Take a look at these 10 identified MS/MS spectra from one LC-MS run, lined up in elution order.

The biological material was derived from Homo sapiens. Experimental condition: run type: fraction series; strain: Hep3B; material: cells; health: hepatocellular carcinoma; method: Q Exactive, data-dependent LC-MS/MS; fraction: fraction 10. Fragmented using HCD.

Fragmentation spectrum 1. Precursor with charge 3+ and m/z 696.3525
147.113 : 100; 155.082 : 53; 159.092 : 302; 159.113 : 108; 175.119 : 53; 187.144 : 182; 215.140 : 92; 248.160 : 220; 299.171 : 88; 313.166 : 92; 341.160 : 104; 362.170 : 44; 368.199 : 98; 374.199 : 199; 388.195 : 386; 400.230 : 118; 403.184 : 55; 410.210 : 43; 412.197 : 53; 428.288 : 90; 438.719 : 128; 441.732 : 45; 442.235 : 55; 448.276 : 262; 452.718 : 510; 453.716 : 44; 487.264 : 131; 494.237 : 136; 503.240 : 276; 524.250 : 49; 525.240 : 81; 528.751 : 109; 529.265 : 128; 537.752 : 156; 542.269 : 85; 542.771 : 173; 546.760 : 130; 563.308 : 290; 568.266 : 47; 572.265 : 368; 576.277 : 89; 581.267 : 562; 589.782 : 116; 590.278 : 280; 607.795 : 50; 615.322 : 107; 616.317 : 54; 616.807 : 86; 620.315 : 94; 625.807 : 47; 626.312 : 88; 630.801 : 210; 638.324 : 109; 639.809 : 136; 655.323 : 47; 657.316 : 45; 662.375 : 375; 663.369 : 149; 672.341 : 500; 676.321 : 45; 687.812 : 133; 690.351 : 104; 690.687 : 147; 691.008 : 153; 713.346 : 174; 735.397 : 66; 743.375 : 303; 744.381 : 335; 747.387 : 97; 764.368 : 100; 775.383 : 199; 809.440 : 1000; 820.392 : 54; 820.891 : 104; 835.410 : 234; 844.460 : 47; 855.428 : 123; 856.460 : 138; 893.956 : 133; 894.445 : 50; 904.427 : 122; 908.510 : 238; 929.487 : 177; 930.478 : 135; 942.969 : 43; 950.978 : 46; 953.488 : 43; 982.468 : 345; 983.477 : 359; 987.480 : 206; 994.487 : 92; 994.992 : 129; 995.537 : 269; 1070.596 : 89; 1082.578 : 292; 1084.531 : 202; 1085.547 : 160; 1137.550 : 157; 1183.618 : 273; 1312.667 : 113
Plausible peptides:
- VSNHSLHETSSVFVDSLTK (confidence 99%)
Elemental formula: C90H143N25O32
Explained intensity: 53%
Cleavages seen: 16 of 18
Peak annotations: {"147.113": "y1+", "159.113": "a2+", "187.144": "int(LT-CO)", "215.140": "int(LT)", "248.160": "y2+", "362.170": "int(FVD)", "388.195": "b7++", "448.276": "y4+", "452.718": "b8++", "494.237": "b9-H2O++", "503.240": "b9++", "525.240": "b5+", "537.752": "b10-H2O++", "546.760": "b10++", "563.308": "y5+", "581.267": "b11-H2O++", "590.278": "b11++", "620.315": "b6-H2O+", "630.801": "b12-H2O++", "638.324": "b6+", "639.809": "b12++", "662.375": "y6+", "690.351": "prec-H2O+++", "690.687": "prec-NH3+++", "713.346": "b13++", "747.387": "a7+", "775.383": "b7+", "809.440": "y7+", "820.392": "b15++", "820.891": "b15++ iso1", "893.956": "y16++", "904.427": "b8+", "908.510": "y8+", "950.978": "y17++", "987.480": "b9-H2O+", "994.487": "y18++", "994.992": "y18++ iso1", "995.537": "y9+", "1082.578": "y10+", "1183.618": "y11+", "1312.667": "y12+"}

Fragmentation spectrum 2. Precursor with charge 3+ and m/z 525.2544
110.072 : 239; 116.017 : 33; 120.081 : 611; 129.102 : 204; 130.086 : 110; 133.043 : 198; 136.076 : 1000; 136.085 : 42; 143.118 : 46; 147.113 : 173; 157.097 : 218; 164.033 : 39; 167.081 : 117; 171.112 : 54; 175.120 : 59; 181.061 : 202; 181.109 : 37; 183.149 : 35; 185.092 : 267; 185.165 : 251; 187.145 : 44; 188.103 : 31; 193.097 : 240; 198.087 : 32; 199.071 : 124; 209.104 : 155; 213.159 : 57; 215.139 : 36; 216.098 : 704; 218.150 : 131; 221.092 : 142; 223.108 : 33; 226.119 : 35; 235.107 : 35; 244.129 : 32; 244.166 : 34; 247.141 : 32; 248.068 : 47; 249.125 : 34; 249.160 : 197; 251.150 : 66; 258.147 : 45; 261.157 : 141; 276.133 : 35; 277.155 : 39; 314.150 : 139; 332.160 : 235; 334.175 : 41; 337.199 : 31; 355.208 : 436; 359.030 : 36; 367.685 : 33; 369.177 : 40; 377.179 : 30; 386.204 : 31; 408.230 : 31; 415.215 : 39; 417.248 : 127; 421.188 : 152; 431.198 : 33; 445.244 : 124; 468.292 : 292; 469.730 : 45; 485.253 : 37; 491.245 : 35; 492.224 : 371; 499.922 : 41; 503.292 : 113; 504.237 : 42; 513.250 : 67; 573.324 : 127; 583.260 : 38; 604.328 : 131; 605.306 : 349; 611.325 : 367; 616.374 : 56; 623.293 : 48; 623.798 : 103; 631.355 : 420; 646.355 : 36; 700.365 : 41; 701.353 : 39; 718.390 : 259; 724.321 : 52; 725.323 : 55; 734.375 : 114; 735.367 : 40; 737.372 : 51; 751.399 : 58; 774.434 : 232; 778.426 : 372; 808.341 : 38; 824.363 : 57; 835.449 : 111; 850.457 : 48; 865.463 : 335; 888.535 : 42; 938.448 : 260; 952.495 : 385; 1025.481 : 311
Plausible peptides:
- SQLGYSC[+57.0215]FYIHAK (confidence 99%)
Elemental formula: C72H104N18O20S
Explained intensity: 52%
Cleavages seen: 11 of 12
Peak annotations: {"110.072": "immonium H", "120.081": "immonium F", "129.102": "y1-H2O+", "130.086": "y1-NH3+", "133.043": "immonium C(cam)", "136.076": "immonium Y", "143.118": "int(LG-CO)", "147.113": "y1+", "171.112": "int(LG)", "181.109": "int(HA-CO)", "188.103": "a2+", "193.097": "int(GY-CO)", "198.087": "b2-H2O+", "199.071": "b2-NH3+", "209.104": "int(HA)", "216.098": "b2+", "218.150": "y2+", "221.092": "int(GY)", "248.068": "int(SC[+57.0215])", "249.160": "int(YI-CO)", "251.150": "int(IH)", "277.155": "int(YI)", "334.175": "int(LGY)", "337.199": "y3-H2O+", "355.208": "y3+", "369.177": "b4-NH3+", "386.204": "b4+", "468.292": "y4+", "469.730": "y7++", "485.253": "int(YIHA)", "504.237": "y8-H2O++", "513.250": "y8++", "623.293": "y10++", "631.355": "y5+", "778.426": "y6+", "938.448": "y7+", "1025.481": "y8+"}

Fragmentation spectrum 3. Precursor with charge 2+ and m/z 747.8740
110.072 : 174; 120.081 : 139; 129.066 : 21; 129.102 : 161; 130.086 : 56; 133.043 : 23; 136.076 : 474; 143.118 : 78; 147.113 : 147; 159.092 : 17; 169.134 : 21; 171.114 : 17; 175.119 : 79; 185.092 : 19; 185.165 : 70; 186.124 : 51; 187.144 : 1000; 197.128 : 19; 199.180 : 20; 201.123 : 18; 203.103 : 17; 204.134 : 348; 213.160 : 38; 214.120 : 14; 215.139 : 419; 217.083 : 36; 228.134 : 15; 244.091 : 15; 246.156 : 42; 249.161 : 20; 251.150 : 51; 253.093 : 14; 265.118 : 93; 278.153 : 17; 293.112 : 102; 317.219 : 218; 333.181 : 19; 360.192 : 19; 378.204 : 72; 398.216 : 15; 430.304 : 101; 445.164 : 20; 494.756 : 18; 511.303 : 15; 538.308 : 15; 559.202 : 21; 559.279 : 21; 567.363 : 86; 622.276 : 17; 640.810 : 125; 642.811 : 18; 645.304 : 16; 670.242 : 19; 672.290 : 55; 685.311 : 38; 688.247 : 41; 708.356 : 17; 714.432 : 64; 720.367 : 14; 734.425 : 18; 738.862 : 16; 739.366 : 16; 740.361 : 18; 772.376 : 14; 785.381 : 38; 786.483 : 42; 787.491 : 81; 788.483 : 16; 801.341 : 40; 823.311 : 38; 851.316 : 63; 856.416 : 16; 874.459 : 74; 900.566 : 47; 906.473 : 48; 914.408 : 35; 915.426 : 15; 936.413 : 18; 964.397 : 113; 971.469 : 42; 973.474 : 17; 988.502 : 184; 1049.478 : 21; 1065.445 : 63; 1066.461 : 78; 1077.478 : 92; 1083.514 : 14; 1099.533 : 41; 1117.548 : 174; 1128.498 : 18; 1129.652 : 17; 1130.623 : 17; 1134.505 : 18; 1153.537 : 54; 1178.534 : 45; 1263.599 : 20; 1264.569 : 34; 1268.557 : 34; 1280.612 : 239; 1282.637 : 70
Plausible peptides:
- TLYENC[+57.0215]FHILGK (confidence 99%)
Elemental formula: C68H103N17O19S
Explained intensity: 71%
Cleavages seen: 10 of 11
Peak annotations: {"110.072": "immonium H", "120.081": "immonium F", "129.102": "y1-H2O+", "130.086": "y1-NH3+", "133.043": "immonium C(cam)", "136.076": "immonium Y", "143.118": "int(LG-CO)", "147.113": "y1+", "171.114": "int(LG)", "186.124": "y2-H2O+", "187.144": "a2+", "197.128": "b2-H2O+", "204.134": "y2+", "215.139": "b2+", "244.091": "int(EN)", "251.150": "int(HI)", "265.118": "int(YE-CO)", "293.112": "int(YE)", "317.219": "y3+", "360.192": "b3-H2O+", "378.204": "b3+", "430.304": "y4+", "445.164": "int(C[+57.0215]FH)", "494.756": "y8++", "511.303": "int(FHIL)", "559.279": "y9++", "567.363": "y5+", "640.810": "y10++", "714.432": "y6+", "739.366": "prec-NH3++", "874.459": "y7+", "988.502": "y8+", "1065.445": "b8+", "1099.533": "y9-H2O+", "1117.548": "y9+", "1178.534": "b9+", "1280.612": "y10+"}

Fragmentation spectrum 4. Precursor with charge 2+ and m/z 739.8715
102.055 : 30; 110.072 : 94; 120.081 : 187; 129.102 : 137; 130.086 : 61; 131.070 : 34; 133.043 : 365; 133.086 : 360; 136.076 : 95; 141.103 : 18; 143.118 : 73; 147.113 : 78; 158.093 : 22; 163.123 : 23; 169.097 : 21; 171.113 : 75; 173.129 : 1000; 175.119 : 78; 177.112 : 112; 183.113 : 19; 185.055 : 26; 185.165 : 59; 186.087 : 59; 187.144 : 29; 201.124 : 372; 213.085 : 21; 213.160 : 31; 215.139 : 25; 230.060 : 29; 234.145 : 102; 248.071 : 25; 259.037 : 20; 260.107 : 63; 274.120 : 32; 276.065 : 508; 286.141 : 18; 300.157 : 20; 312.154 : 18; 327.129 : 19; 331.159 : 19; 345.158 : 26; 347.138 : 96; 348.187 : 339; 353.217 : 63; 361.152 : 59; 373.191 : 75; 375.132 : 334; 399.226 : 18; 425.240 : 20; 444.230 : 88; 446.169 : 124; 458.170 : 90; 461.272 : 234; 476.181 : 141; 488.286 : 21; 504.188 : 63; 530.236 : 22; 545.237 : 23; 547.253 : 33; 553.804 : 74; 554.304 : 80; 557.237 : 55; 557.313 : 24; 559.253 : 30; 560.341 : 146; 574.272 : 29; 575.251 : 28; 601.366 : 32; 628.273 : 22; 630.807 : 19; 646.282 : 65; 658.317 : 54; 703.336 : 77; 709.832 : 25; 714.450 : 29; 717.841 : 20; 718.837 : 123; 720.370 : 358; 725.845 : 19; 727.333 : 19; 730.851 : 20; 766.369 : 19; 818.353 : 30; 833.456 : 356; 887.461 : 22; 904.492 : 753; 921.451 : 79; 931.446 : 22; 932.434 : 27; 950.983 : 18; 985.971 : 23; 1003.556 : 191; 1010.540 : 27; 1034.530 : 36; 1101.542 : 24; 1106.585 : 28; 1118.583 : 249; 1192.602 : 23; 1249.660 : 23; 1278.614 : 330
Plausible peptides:
- TVC[+57.0215]DVALC[+57.0215]VINSK (confidence 99%)
Elemental formula: C61H107N17O21S2
Explained intensity: 74%
Cleavages seen: 11 of 12
Peak annotations: {"129.102": "y1-H2O+", "130.086": "y1-NH3+", "133.043": "immonium C(cam)", "143.118": "int(VA-CO)", "147.113": "y1+", "171.113": "int(VA)", "173.129": "a2+", "183.113": "b2-H2O+", "185.165": "int(VI-CO)", "201.124": "b2+", "213.160": "int(VI)", "234.145": "y2+", "248.071": "int(C[+57.0215]D-CO)", "260.107": "int(VC[+57.0215])", "274.120": "int(LC[+57.0215])", "276.065": "int(C[+57.0215]D)", "286.141": "int(DVA)", "331.159": "y3-NH3+", "345.158": "int(ALC[+57.0215])", "348.187": "y3+", "361.152": "b3+", "373.191": "int(LC[+57.0215]V)", "375.132": "int(VC[+57.0215]D)", "399.226": "int(DVAL)", "444.230": "y8-NH3++", "446.169": "int(C[+57.0215]DVA)", "458.170": "b4-H2O+", "461.272": "y4+", "476.181": "b4+", "547.253": "a5+", "557.237": "b5-H2O+", "560.341": "y5+", "575.251": "b5+", "628.273": "b6-H2O+", "630.807": "y11-H2O++", "646.282": "b6+", "703.336": "y6-NH3+", "720.370": "y6+", "833.456": "y7+", "887.461": "y8-NH3+", "904.492": "y8+", "1003.556": "y9+", "1118.583": "y10+", "1278.614": "y11+"}

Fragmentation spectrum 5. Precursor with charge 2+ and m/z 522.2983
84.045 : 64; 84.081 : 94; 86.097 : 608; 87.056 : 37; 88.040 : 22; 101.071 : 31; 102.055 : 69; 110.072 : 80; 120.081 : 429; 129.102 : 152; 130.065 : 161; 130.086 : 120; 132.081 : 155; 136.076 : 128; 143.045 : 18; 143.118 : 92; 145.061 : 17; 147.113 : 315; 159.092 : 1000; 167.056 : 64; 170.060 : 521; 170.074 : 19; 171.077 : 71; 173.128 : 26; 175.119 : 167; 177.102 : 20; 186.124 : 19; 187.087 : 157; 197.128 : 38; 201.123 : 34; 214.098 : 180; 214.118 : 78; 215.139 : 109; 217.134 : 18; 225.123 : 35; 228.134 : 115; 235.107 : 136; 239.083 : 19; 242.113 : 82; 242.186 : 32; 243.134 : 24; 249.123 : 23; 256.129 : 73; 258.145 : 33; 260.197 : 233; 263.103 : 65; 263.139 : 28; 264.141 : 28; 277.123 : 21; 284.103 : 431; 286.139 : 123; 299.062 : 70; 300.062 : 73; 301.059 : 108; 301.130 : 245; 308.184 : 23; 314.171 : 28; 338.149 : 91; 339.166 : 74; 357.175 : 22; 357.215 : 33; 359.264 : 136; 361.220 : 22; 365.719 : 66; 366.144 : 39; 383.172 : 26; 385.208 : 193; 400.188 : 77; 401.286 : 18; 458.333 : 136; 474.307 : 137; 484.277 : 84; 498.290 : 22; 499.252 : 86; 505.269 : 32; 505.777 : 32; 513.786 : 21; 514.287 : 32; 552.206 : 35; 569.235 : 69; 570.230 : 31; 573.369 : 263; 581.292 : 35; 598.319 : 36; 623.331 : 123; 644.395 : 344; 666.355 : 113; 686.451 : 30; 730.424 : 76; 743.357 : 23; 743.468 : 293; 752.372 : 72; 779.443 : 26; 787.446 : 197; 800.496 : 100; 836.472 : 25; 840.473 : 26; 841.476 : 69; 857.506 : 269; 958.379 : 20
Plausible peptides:
- WNVADVVIK (confidence 99%)
Elemental formula: C49H78N12O13
Explained intensity: 49%
Cleavages seen: 8 of 8
Peak annotations: {"84.081": "immonium K-NH3", "86.097": "immonium L/I", "87.056": "immonium N", "88.040": "immonium D", "129.102": "y1-H2O+", "130.086": "y1-NH3+", "147.113": "y1+", "159.092": "immonium W", "186.124": "int(NV-CO)", "214.118": "int(NV)", "242.186": "y2-H2O+", "260.197": "y2+", "284.103": "b2-NH3+", "286.139": "int(VAD)", "301.130": "b2+", "314.171": "int(DVV)", "359.264": "y3+", "383.172": "b3-NH3+", "385.208": "int(VADV)", "458.333": "y4+", "513.786": "prec-NH3++", "569.235": "b5-NH3+", "573.369": "y5+", "644.395": "y6+", "743.468": "y7+", "840.473": "y8-NH3+", "857.506": "y8+"}

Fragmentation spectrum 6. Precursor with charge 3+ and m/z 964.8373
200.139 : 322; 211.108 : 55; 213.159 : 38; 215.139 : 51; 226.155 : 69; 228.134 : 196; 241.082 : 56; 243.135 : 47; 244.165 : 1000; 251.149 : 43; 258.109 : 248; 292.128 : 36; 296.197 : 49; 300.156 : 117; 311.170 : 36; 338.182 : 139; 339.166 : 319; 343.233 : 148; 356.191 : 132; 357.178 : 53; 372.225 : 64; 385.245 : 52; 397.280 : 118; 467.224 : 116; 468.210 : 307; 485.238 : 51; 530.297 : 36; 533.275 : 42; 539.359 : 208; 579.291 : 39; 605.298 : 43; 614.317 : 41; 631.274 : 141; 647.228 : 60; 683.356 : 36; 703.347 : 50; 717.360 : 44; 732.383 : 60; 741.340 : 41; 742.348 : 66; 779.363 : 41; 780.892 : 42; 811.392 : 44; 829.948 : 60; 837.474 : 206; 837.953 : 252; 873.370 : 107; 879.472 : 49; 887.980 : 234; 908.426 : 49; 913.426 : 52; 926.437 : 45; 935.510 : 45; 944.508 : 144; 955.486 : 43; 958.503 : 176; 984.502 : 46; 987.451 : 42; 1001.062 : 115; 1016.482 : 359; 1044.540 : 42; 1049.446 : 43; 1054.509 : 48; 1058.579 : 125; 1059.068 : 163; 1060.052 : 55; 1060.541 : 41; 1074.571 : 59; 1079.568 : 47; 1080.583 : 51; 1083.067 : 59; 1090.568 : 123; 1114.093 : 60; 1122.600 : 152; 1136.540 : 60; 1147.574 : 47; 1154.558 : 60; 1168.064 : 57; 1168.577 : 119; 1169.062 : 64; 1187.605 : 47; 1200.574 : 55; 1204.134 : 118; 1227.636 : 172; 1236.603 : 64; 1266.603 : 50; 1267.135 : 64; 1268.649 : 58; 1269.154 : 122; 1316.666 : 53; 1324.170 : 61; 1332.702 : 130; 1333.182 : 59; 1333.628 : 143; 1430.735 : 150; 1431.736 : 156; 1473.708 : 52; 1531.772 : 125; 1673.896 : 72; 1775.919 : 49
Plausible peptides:
- QVQEYQDLLTPVLHHTTEGYPVVPK at M+1 (confidence 90%)
Elemental formula: C132H203N33O40
Explained intensity: 60%
Cleavages seen: 14 of 24
Peak annotations: {"200.139": "a2+", "211.108": "b2-NH3+", "213.159": "int(VL)", "215.139": "int(LT)", "226.155": "y2-H2O+", "228.134": "b2+", "244.165": "y2+", "251.149": "int(LH)", "258.109": "int(QE)", "292.128": "int(YQ)", "296.197": "int(PVV)", "338.182": "b3-H2O+", "339.166": "b3-NH3+", "343.233": "y3+", "356.191": "b3+", "357.178": "int(VQE)", "467.224": "b4-H2O+", "468.210": "b4-NH3+", "485.238": "b4+", "539.359": "y5+", "614.317": "y11++", "631.274": "b5-NH3+", "873.370": "b7-H2O+", "879.472": "y16-NH3++", "887.980": "y16++", "935.510": "y17-H2O++", "944.508": "y17++", "958.503": "prec-H2O+++", "987.451": "b8-NH3+", "1001.062": "y18++", "1058.579": "y19++", "1090.568": "y10+", "1114.093": "y20-NH3++", "1122.600": "y20++", "1168.064": "b20-H2O++", "1168.577": "b20-NH3++", "1200.574": "b10-H2O+", "1204.134": "y21++", "1227.636": "y11+", "1266.603": "b22-NH3++", "1268.649": "y22++", "1269.154": "y22++ iso1", "1324.170": "y23-NH3++", "1332.702": "y23++", "1673.896": "y15+"}

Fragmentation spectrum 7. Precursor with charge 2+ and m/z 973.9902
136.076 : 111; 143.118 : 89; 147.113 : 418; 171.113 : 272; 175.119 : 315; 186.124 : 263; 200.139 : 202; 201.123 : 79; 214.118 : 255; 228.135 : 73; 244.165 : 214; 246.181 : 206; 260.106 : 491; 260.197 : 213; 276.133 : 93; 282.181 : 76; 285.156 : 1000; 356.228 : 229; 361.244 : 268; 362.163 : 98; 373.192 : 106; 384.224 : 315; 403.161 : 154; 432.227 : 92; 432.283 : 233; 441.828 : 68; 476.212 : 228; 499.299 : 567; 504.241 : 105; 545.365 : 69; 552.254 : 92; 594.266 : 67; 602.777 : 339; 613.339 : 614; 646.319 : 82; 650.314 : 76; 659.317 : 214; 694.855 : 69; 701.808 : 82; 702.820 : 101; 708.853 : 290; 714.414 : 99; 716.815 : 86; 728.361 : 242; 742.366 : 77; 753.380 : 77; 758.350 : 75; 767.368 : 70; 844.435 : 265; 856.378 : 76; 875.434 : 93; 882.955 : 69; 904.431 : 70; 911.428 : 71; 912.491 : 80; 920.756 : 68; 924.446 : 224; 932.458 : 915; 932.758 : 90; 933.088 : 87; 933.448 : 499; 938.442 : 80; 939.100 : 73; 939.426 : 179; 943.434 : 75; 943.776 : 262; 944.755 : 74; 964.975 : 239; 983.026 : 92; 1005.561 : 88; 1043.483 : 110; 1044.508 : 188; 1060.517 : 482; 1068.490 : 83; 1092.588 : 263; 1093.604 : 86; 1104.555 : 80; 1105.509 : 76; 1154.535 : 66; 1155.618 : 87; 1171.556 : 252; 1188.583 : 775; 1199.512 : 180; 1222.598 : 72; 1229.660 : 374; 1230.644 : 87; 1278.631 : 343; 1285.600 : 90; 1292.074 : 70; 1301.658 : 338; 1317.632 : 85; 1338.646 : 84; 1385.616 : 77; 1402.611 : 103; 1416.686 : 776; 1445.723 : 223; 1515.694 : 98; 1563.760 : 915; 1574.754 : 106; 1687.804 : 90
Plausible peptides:
- AVNVFDIQQGFDNPQVR (confidence 99%)
Elemental formula: C86H131N25O27
Explained intensity: 48%
Cleavages seen: 13 of 16
Peak annotations: {"143.118": "a2+", "171.113": "b2+", "175.119": "y1+", "186.124": "int(VN-CO)", "200.139": "int(QV-CO)", "214.118": "int(VN)", "228.135": "int(QV)", "285.156": "b3+", "356.228": "a4+", "384.224": "b4+", "476.212": "int(NVFD)", "499.299": "y4+", "613.339": "y5+", "646.319": "b6+", "708.853": "y12++", "728.361": "y6+", "875.434": "y7+", "932.458": "y8+", "1043.483": "y9-NH3+", "1060.517": "y9+", "1171.556": "y10-NH3+", "1188.583": "y10+", "1301.658": "y11+", "1416.686": "y12+", "1563.760": "y13+"}

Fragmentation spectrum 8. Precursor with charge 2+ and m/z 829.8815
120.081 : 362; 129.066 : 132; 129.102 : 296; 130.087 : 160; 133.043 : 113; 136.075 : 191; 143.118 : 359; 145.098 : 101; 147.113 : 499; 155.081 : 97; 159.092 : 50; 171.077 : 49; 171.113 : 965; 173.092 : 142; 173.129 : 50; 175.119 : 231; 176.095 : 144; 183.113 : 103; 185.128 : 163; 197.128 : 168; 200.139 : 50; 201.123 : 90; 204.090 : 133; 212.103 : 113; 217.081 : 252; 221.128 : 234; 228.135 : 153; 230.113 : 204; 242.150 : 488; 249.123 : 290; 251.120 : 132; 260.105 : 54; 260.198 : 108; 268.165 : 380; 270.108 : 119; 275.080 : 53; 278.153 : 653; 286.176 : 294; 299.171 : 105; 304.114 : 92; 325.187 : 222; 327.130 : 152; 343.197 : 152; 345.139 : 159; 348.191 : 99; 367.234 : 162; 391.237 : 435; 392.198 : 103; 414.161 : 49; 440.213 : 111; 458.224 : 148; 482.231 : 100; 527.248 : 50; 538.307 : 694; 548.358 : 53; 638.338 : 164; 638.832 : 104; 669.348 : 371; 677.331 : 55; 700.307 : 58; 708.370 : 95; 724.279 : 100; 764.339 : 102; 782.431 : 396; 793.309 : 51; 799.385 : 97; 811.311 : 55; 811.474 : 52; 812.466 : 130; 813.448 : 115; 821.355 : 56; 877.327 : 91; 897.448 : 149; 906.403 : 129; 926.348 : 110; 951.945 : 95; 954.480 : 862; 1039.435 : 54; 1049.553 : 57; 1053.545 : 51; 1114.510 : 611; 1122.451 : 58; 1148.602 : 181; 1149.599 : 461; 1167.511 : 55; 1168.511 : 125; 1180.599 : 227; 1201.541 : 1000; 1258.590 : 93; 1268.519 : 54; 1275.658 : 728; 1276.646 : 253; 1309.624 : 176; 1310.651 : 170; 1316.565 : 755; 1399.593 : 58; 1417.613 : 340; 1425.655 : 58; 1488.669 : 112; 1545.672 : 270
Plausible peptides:
- IGATDSC[+57.0215]GDLMFLMK (confidence 99%)
Elemental formula: C70H115N17O23S3
Explained intensity: 59%
Cleavages seen: 14 of 14
Peak annotations: {"120.081": "immonium F", "129.066": "int(GA)", "129.102": "y1-H2O+", "130.087": "y1-NH3+", "133.043": "immonium C(cam)", "143.118": "a2+", "145.098": "int(AT-CO)", "147.113": "y1+", "155.081": "int(AT-H2O)", "171.113": "b2+", "173.092": "int(AT)", "212.103": "int(GAT-H2O)", "217.081": "int(TD)", "230.113": "int(GAT)", "242.150": "b3+", "278.153": "y2+", "304.114": "int(TDS)", "325.187": "b4-H2O+", "343.197": "b4+", "345.139": "int(GATD)", "391.237": "y3+", "392.198": "int(LMF)", "440.213": "b5-H2O+", "458.224": "b5+", "527.248": "b6-H2O+", "538.307": "y4+", "669.348": "y5+", "700.307": "y12-H2O++", "764.339": "y14-H2O++", "782.431": "y6+", "897.448": "y7+", "954.480": "y8+", "1114.510": "y9+", "1201.541": "y10+", "1268.519": "b12+", "1316.565": "y11+", "1399.593": "y12-H2O+", "1417.613": "y12+", "1545.672": "y14+"}

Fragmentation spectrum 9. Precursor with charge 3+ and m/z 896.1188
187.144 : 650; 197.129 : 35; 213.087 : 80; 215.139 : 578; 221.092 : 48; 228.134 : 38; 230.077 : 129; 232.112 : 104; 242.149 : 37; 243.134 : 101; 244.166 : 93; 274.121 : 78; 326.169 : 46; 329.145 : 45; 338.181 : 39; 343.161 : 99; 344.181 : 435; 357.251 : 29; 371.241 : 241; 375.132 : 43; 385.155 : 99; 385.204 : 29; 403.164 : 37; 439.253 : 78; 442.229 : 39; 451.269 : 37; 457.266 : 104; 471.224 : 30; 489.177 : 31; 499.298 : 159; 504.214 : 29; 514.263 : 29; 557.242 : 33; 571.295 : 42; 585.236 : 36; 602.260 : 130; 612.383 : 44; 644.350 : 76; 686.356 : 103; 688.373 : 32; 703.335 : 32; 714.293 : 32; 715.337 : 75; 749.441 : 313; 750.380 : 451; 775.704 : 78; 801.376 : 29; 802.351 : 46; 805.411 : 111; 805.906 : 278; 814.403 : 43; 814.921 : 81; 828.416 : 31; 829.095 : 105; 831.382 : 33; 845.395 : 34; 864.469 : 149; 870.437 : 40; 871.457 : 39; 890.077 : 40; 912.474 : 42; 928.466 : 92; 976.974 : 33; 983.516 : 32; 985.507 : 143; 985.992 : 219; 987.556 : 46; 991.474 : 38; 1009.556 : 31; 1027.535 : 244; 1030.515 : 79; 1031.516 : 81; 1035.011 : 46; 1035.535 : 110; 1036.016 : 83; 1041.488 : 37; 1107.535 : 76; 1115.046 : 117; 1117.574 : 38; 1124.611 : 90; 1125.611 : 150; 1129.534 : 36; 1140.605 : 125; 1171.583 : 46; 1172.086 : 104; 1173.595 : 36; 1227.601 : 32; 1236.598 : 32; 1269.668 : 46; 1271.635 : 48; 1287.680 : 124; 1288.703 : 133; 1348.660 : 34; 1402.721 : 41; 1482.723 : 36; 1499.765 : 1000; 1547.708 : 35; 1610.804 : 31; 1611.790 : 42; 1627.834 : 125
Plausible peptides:
- TLELC[+57.0215]VDNLQPDFLYDHIQPVR at M+1 (confidence 90%)
Elemental formula: C120H185N31O37S
Explained intensity: 70%
Cleavages seen: 17 of 21
Peak annotations: {"187.144": "a2+", "197.129": "b2-H2O+", "213.087": "int(PD)", "215.139": "b2+", "228.134": "int(NL)", "230.077": "int(DN)", "242.149": "int(LQ)", "243.134": "int(LE)", "274.121": "int(LC[+57.0215])", "326.169": "b3-H2O+", "329.145": "int(VDN)", "343.161": "int(DNL)", "344.181": "b3+", "371.241": "y3+", "375.132": "int(C[+57.0215]VD)", "385.155": "int(ELC[+57.0215]-H2O)", "403.164": "int(ELC[+57.0215])", "439.253": "b4-H2O+", "442.229": "int(VDNL)", "457.266": "b4+", "489.177": "int(C[+57.0215]VDN)", "499.298": "y4+", "514.263": "y8++", "612.383": "y5+", "644.350": "y10++", "749.441": "y6+", "750.380": "y12++", "805.411": "y13-H2O++", "805.906": "y13-NH3++", "814.403": "y13++", "831.382": "b7+", "864.469": "y7+", "976.974": "y16-NH3++", "985.507": "y16++", "1027.535": "y8+", "1035.011": "y17++", "1041.488": "b9-NH3+", "1115.046": "y18++", "1140.605": "y9+", "1171.583": "y19++", "1172.086": "y19++ iso1", "1227.601": "y20-NH3++", "1269.668": "y10-H2O+", "1287.680": "y10+", "1402.721": "y11+", "1482.723": "y12-NH3+", "1499.765": "y12+", "1610.804": "y13-NH3+", "1627.834": "y13+"}

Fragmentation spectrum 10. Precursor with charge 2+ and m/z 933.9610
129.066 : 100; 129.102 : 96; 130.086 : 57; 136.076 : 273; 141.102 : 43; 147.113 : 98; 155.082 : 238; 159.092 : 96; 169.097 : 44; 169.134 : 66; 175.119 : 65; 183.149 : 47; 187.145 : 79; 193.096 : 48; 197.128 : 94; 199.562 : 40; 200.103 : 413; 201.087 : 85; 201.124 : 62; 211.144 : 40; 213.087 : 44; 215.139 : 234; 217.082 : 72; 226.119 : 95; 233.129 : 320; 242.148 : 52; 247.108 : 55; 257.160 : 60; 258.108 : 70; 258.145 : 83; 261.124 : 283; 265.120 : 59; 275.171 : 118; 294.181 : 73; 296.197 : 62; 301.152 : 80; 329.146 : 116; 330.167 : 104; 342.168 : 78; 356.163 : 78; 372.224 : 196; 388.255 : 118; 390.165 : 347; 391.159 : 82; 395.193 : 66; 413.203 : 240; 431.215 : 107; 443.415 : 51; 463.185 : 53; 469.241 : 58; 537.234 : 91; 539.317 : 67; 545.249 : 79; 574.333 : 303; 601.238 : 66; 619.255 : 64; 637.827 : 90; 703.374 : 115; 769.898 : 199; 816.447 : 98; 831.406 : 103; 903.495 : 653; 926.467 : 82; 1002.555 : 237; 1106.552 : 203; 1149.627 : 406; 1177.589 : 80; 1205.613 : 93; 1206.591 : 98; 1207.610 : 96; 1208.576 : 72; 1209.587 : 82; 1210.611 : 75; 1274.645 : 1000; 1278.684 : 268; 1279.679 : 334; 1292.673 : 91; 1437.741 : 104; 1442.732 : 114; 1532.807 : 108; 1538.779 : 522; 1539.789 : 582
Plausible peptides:
- AGAEPYEFVSLEWLQK (confidence 90%)
Elemental formula: C88H127N19O26
Explained intensity: 50%
Cleavages seen: 13 of 15
Peak annotations: {"129.066": "b2+", "129.102": "y1-H2O+", "130.086": "y1-NH3+", "136.076": "immonium Y", "147.113": "y1+", "159.092": "immonium W", "200.103": "b3+", "257.160": "y2-H2O+", "258.108": "int(GAE)", "258.145": "y2-NH3+", "275.171": "y2+", "301.152": "a4+", "329.146": "b4+", "330.167": "int(SLE)", "388.255": "y3+", "390.165": "int(EPY)", "537.234": "int(PYEF)", "574.333": "y4+", "703.374": "y5+", "769.898": "y12++", "816.447": "y6+", "903.495": "y7+", "1002.555": "y8+", "1149.627": "y9+", "1278.684": "y10+", "1279.679": "y10+ iso1", "1538.779": "y12+", "1539.789": "y12+ iso1"}